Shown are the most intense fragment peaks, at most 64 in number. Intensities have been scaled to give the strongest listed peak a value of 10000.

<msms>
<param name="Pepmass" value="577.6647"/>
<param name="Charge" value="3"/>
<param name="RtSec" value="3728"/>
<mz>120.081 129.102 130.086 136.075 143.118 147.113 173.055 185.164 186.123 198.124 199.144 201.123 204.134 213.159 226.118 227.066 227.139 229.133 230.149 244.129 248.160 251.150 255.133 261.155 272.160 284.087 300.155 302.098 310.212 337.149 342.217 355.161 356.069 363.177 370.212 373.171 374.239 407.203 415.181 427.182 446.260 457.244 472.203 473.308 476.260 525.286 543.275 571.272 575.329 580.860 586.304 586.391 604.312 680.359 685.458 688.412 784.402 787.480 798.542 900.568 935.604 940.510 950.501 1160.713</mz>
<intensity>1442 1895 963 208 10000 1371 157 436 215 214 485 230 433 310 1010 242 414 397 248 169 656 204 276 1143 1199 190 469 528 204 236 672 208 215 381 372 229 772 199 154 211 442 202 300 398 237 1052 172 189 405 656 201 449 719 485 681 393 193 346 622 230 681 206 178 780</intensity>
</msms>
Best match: (+57.02)-IEDGVPQHLVLVLGGK
Probability correct: 0.70
Fragment annotation:
y1-H2O: 129.102
y1-NH3: 130.086
a1: 143.118
y1: 147.113
int(DG): 173.055
int(LV-CO): 185.164
y2-H2O: 186.123
int(PQ-CO): 198.124
y2: 204.134
int(LV): 213.159
int(PQ): 226.118
y3-NH3: 244.129
int(HL): 251.150
y3: 261.155
a2: 272.160
int(EDG-H2O): 284.087
b2: 300.155
int(EDG): 302.098
int(PQH): 363.177
y4: 374.239
b3: 415.181
b4: 472.203
y5: 473.308
int(PQHL): 476.260
a5: 543.275
b5: 571.272
int(PQHLV): 575.329
y11(2+): 580.860
y6: 586.391
y7: 685.458
int(PQHLVL): 688.412
y8: 798.542
y9: 935.604
y11: 1160.713

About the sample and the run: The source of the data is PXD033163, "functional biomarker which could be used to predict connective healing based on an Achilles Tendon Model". The sample material stems from Homo sapiens. Sample details: material: Achilles tendon biopsy; clinical group: acute Achilles tendon rupture; method: C18 nanoLC, Q Exactive HF, data-dependent HCD. Peptides were produced with trypsin as the protease. Which fragmentation method? HCD.